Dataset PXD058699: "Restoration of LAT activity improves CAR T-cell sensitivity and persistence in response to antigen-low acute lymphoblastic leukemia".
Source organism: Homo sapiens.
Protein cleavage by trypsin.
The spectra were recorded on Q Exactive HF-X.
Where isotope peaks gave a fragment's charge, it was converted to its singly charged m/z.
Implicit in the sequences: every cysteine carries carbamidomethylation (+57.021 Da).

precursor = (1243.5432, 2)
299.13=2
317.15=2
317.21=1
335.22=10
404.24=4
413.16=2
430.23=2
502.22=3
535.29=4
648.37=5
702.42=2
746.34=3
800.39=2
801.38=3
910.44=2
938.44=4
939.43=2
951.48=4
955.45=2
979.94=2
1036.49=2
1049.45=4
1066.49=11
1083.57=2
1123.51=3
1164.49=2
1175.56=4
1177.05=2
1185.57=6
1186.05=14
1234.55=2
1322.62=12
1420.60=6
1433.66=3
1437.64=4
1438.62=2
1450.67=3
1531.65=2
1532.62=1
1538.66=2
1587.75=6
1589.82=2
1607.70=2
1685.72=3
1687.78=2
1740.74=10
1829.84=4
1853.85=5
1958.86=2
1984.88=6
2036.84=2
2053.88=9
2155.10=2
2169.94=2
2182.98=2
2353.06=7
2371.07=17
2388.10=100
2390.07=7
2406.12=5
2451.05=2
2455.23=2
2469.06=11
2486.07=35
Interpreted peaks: 335.22 y3, 502.22 y4, 746.34 y6, 1049.45 y9, 1164.49 y10, 1420.60 y13, 1685.72 y15, 2169.94 y19, 317.15 b3, 430.23 b4, 801.38 b7, 938.44 b8, 1066.49 b9, 1123.51 b10, 1322.62 b12, 1437.64 b13, 1740.74 b16, 1853.85 b17, 1984.88 b18, 317.21 y3-H2O, 404.24 y4-H3PO4, 535.29 y5-H3PO4, 648.37 y6-H3PO4, 951.48 y9-H3PO4, 1450.67 y14-H3PO4, 1531.65 y14-NH3, 1587.75 y15-H3PO4, 1829.84 y17-H3PO4, 1958.86 y18-H3PO4, 979.94 y18-H3PO4++, 1036.49 y19-H3PO4++, 299.13 b3-H2O, 1607.70 b15-H2O, 2053.88 b19-H3PO4, 910.44 a8, 1234.55 parent-H2O++, 2486.07 parent
Top hit: STQIENQHQGAQDTSDLMS[+79.9663]PSK[+4.0251] (0.98)
Modifications: phosphorylation on S19 and a SILAC label on K22
Calculated monoisotopic mass: 2485.0730 Da
Error: -0.5 ppm
Bonds covered: 12 of 21
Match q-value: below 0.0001
Source protein: Integrator complex subunit 10 (INTS10, Q9NVR2)
Species: Homo sapiens
Neutral mass: 2485.072 Da
Order not fixed by the main ion series: S1-Q3, E5-Q7, A11-Q12, T14-D16, P20-K22